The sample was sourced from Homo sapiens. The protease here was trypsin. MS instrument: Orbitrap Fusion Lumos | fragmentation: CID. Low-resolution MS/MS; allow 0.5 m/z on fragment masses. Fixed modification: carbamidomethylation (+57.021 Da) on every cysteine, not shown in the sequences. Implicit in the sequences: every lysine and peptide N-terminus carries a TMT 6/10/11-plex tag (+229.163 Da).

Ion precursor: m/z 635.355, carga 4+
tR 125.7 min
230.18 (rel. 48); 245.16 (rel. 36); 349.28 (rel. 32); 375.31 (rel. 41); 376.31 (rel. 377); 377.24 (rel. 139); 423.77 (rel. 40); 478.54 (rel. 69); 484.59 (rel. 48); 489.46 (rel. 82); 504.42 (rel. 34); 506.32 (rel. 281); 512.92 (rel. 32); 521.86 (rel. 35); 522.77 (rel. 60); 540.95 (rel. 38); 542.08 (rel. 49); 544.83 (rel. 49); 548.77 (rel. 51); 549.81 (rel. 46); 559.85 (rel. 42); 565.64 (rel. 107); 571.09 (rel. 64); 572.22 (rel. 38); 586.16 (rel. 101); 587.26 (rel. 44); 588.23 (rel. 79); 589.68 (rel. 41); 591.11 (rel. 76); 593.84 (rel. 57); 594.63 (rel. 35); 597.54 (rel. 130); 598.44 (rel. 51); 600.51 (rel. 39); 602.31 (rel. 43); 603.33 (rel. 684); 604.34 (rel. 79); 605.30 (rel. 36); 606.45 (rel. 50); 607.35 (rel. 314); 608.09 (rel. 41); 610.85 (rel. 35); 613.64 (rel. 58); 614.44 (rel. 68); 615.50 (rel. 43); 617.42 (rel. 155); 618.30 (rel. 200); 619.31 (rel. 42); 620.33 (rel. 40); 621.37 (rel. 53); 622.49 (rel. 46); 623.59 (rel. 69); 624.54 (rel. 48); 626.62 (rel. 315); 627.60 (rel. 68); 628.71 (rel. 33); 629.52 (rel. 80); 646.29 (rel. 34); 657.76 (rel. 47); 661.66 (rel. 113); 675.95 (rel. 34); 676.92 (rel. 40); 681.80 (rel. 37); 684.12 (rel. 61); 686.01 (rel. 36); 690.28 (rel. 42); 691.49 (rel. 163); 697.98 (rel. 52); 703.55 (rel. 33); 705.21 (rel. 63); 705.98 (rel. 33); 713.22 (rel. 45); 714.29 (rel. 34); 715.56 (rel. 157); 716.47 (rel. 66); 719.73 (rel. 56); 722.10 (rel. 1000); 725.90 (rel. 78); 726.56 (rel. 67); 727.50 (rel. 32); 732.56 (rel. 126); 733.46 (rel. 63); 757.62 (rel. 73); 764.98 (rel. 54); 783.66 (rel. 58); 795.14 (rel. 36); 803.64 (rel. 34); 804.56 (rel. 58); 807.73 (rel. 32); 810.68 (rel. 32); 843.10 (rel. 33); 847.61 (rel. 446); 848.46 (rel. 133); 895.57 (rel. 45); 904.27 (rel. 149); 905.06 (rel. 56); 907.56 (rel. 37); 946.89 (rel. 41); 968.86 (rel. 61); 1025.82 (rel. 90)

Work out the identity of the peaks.
376.31 -> y(1), 489.46 -> y(2), 603.33 -> y(3), 732.56 -> y(4), 597.54 -> b(8)++, 661.66 -> b(9)++, 847.61 -> b(12)++, 904.27 -> b(13)++, 1025.82 -> b(15)++, 715.56 -> y(4)-NH3, 377.24 -> y(1) 13C, 604.34 -> y(3) 13C, 716.47 -> y(4)-NH3 13C, 733.46 -> y(4) 13C

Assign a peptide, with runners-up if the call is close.
EHPFILNLQEDQIENLK, 0.99

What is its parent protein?
Probable ATP-dependent RNA helicase DDX59 (DDX59, Q5T1V6), residues 170 to 186.

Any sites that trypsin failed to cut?
The peptide contains none.